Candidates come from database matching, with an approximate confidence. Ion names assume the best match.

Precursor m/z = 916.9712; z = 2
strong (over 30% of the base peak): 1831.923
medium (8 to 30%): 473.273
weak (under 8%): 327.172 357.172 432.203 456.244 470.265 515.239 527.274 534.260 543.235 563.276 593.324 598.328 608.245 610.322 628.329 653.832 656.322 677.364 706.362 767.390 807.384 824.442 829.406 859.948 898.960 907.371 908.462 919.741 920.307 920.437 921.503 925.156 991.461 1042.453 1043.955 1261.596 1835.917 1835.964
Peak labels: 473.27 = y4, 653.83 = y11++, 767.39 = y14++, 357.17 = b4, 470.27 = b5, 527.27 = b6, 656.32 = b7, 1261.60 = b12, 456.24 = y4-NH3, 628.33 = a7, 908.46 = precursor-NH3++
Best candidate: DALGLGEPHIEEVPTQK (high)
Modifications: none
Theoretical neutral mass: 1831.9316 Da
Matched intensity: 17%
Cleavages seen: 7 of 16
Protein match: Methylmalonyl-CoA epimerase (Amuc_0200, B2UM95)
Position in protein: 24-40
Observed mass: 1831.928 Da

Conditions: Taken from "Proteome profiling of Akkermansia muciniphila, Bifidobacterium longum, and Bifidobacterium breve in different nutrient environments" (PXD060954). The biological material was derived from Akkermansia muciniphila ATCC BAA-835. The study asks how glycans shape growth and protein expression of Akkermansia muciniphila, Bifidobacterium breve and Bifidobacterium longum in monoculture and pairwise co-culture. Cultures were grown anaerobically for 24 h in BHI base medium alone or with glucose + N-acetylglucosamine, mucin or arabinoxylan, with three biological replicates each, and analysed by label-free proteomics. Proteolytic enzyme: trypsin. Note that the instrument was timsTOF Pro.